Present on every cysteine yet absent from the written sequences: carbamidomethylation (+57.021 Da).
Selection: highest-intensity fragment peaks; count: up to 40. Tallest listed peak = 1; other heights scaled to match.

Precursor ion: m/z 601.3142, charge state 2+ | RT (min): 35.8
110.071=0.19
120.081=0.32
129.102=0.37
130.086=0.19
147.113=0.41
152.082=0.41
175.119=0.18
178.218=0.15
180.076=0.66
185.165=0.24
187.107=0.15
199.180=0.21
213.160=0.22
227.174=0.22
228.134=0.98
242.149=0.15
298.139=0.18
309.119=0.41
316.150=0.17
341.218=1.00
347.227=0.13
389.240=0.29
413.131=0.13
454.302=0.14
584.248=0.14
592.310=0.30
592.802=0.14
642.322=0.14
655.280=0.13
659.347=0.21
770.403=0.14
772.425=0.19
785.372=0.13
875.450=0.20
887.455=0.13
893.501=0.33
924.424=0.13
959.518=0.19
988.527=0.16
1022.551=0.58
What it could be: {"(+42.01)-HEFQASLSLK": "85%"}
Molecular formula: C54H84N14O17 | Calculated mass: 1200.6139 Da | Error: -0.0 ppm | Share of listed intensity explained: 45% | Bonds covered: 6 of 9 | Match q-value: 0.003 | Neutral mass: 1200.614 Da | Order not shown by the fragments: F3-Q4, S6-L7, S8-L9
Labelled peaks:
  110.071 imm H
  120.081 imm F
  129.102 y1-H2O+
  130.086 y1-NH3+
  147.113 y1+
  152.082 a1+
  180.076 b1+
  309.119 b2+
  347.227 y3+
  584.248 b4+
  592.310 prec-H2O++
  592.802 prec-NH3++
  655.280 b5+
  893.501 y8+
  924.424 b8-H2O+
  1022.551 y9+

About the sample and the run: Conditions of this sample: run type: standard; material: synthetic tryptic peptide pool. The spectra come from Orbitrap Fusion ETD, and fragmentation was by HCD. Source: synthetic peptides.